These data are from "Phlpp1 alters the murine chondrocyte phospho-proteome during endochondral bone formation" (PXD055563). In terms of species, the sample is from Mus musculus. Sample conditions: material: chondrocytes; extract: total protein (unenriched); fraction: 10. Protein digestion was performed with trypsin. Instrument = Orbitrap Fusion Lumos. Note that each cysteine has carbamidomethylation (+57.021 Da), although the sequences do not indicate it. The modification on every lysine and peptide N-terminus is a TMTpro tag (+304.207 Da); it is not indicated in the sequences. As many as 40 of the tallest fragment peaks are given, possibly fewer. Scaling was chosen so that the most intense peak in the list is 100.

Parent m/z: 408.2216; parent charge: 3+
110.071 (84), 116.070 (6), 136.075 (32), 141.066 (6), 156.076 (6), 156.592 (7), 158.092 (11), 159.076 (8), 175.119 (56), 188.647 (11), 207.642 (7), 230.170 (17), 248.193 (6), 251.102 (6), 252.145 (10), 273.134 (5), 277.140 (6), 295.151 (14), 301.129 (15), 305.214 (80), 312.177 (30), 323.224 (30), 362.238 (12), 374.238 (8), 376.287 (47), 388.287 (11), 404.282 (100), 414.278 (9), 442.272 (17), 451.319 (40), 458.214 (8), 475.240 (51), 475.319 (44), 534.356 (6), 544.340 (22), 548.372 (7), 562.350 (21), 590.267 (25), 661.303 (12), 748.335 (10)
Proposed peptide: VASADYHR
ID confidence: 99%
Modified residues: only the fixed ones | Precursor mass error: +0.2 ppm | Intensity explained: 77% | Backbone bonds with an ion: 7 of 7 | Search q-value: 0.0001 | From protein: Mortality factor 4-like protein 2 (Morf4l2, Q9R0Q4) | Protein positions: 278-285 | Order not fixed by the main ion series: none
Ion assignments:
110.071 84 imm. H
116.070 6 ?
136.075 32 imm. Y
141.066 6 int AS-H2O
156.076 6 ?
156.592 7 y2++
158.092 11 y1-NH3
159.076 8 int AS
175.119 56 y1
188.647 11 ?
207.642 7 ?
230.170 17 ?
248.193 6 ?
251.102 6 ?
252.145 10 ?
273.134 5 int YH-CO
277.140 6 ?
295.151 14 y2-NH3
301.129 15 int YH
305.214 80 whole tag
312.177 30 y2
323.224 30 ?
362.238 12 ?
374.238 8 ?
376.287 47 a1
388.287 11 ?
404.282 100 b1
414.278 9 ?
442.272 17 ?
451.319 40 ?
458.214 8 y3-NH3
475.240 51 y3
475.319 44 b2
534.356 6 a3
544.340 22 b3-H2O
548.372 7 ?
562.350 21 b3
590.267 25 y4
661.303 12 y5
748.335 10 y6